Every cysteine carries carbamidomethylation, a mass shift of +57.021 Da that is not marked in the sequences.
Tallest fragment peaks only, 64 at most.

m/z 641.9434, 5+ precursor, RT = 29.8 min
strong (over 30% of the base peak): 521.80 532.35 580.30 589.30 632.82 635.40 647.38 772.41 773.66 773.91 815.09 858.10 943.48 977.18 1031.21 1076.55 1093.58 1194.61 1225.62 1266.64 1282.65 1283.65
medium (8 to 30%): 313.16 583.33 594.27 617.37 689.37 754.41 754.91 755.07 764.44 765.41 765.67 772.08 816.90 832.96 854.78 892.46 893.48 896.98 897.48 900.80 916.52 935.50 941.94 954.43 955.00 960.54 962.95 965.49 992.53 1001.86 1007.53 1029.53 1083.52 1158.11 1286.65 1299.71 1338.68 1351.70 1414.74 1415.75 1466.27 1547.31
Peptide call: VSVTKEGLELPEDEEEKKKQEEKKTKF
Certainty: secure, 99%
Competing matches: n/a
Mods: none; Molecular formula: C140H233N35O50; Theoretical neutral mass: 3204.6766 Da; Protein's organism: Homo sapiens; Neutral mass: 3204.681 Da; Order not fixed by the main ion series: V1-S2, V3-K5, G7-E9, L10-E12, E14-K17, K24-T25, K26-F27
Fragment matches: 532.35 is c_5 | 583.33 is y_9²⁺ | 635.40 is z_5 | 647.38 is y_10²⁺ | 755.07 is y_18³⁺ | 764.44 is z_6 | 772.08 is c_20³⁺ | 772.41 is c_20³⁺ iso1 | 815.09 is c_21³⁺ | 854.78 is y_21³⁺ | 858.10 is c_22³⁺ | 892.46 is z_22³⁺ | 893.48 is z_7 | 896.98 is z_14²⁺ | 897.48 is z_14²⁺ iso1 | 900.80 is c_23³⁺ | 960.54 is c_9 | 965.49 is c_17²⁺ | 977.18 is c_25³⁺ | 1001.86 is z_25³⁺ | 1029.53 is c_18²⁺ | 1076.55 is b_19-NH3²⁺ | 1093.58 is c_19²⁺ | 1286.65 is c_22²⁺ | 1299.71 is c_12 | 1414.74 is c_13 | 1415.75 is c_13 iso1

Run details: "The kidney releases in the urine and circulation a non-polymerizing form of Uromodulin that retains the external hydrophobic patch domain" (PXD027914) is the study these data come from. This one is from Homo sapiens. Digestion of the proteins employed chymotrypsin. Frag. method: EThcD.